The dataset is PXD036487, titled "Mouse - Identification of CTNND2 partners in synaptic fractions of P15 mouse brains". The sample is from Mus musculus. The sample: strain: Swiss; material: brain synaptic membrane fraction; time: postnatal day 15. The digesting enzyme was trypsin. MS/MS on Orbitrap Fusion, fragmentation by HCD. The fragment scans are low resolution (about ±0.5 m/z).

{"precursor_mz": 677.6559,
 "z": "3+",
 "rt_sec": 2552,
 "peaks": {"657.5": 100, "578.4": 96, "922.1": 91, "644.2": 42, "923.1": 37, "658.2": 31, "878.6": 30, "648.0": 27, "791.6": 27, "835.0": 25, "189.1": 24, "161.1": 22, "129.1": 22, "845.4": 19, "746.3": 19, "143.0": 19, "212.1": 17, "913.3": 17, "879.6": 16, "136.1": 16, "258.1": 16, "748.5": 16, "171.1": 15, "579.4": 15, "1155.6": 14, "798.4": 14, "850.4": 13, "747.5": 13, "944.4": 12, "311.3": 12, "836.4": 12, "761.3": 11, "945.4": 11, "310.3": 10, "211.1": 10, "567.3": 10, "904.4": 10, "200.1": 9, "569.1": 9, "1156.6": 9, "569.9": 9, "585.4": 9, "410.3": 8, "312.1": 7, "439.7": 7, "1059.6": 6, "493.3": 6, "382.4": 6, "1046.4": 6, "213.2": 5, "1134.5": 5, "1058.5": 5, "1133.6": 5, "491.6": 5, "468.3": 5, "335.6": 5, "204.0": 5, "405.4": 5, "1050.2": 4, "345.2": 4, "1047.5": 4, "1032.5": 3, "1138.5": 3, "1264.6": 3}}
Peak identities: 798.4 y7, 1046.4 y9, 1133.6 y10, 567.3 y10++, 1264.6 y11, 791.6 y14++, 835.0 y15++, 878.6 y16++, 922.1 y17++, 189.1 b2, 845.4 b16++, 171.1 b2-H2O, 258.1 b3-H2O, 345.2 b4-H2O, 161.1 a2, 1047.5 y9 13C
Assignment: STSSSSETMSTFKPMVAPR (99%)
PTMs: none
Calculated monoisotopic mass: 2029.9449 Da
Precursor mass error: +0.5 ppm
Backbone bonds with an ion: 9 of 18
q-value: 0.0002
Protein match: SLIT-ROBO Rho GTPase-activating protein 1 (Srgap1, Q91Z69)
Order taken from the database: S1-T2, S6-T8, T11-F12, K13-V16, A17-R19